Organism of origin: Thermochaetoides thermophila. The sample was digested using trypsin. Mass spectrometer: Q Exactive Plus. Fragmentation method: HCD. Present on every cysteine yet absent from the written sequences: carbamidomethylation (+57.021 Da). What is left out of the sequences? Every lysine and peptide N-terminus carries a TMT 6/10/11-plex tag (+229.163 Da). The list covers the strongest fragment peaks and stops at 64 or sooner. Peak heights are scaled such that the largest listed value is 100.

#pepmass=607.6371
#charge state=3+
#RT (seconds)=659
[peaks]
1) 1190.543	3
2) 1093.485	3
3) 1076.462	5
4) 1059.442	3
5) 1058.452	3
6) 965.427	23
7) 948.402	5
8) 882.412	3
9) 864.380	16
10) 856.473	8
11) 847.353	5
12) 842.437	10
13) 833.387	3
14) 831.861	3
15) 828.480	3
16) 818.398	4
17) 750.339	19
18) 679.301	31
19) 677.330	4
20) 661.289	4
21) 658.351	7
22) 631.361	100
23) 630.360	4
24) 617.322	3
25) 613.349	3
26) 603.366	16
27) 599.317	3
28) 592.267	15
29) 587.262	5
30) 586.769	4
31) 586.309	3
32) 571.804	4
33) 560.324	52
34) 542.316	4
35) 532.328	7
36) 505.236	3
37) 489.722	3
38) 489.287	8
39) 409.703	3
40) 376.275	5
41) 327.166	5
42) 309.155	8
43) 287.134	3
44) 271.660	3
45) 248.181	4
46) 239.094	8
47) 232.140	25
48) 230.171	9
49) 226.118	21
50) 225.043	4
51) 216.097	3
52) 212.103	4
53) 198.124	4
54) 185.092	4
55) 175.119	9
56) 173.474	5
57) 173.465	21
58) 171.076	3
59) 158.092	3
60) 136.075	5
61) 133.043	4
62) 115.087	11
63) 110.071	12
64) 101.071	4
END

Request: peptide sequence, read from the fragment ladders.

For precursor m/z 607.6371 and charge 3+: neutral mass 1819.889 Da.

y series, C-terminal residue first, counted from water plus a proton (19.018):
y1 175.119: +156.101 = R
y2 232.140: +57.021 = G
y(n) 505.236: +273.096 = a gap that could be C(+57.02) + L/I, or S + W
y(n) 592.267: +87.031 = S
y(n) 679.301: +87.034 = S
y(n) 750.339: +71.038 = A
y(n) 864.380: +114.041 = N
y(n) 965.427: +101.047 = T
y(n) 1093.485: +128.058 = Q
y(n) 1190.543: +97.058 = P
Remaining mass between the last y ion and MH+: 630.35 = a gap of unknown composition

In the b series, reading runs from the N-terminus and begins at a proton (1.007):
b(n) 489.287: +488.280 = a gap that could be C(+57.02) + V, or M + Q, after taking off the terminal +229.16
b(n) 560.324: +71.037 = A
b(n) 631.361: +71.037 = A
b(n) 856.473: +225.112 = a gap that could be P + Q

Partial sequence: (488.280 Da)AAPQTNASS(273.096 Da)GR.

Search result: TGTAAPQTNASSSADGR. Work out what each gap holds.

488.280 Da is [TMT6plex]-TGT, whose residues add up to 488.280.
273.096 Da is SAD, whose residues add up to 273.096.
Calculated mass 1819.886 Da; observed 1819.889 Da.

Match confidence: secure
Peak identities: b(5) = 631.36, b(4) = 560.32, y(7) = 679.30, y(2) = 232.14, y(10) = 965.43, internal PQ = 226.12, y(8) = 750.34, a(5) = 603.37, y(9) = 864.38, y(6) = 592.27, tag ion = 230.17, y(1) = 175.12, b(7) = 856.47, internal PQT-18 = 309.16, b(3) = 489.29, a(4) = 532.33, y(11)-17 = 1076.46, y(10)-17 = 948.40, y(9)-17 = 847.35, y(12)-17(2+) = 587.26, internal PQT = 327.17, y(12)-18(2+) = 586.77, internal PQ-28 = 198.12, y(7)-18 = 661.29, b(4)-18 = 542.32, Q immonium = 101.07, y(5) = 505.24, y(1)-17 = 158.09, y(11) = 1093.49, a(7) = 828.48, internal TNA = 287.13, internal TN = 216.10, y(12) = 1190.54, b(5)-18 = 613.35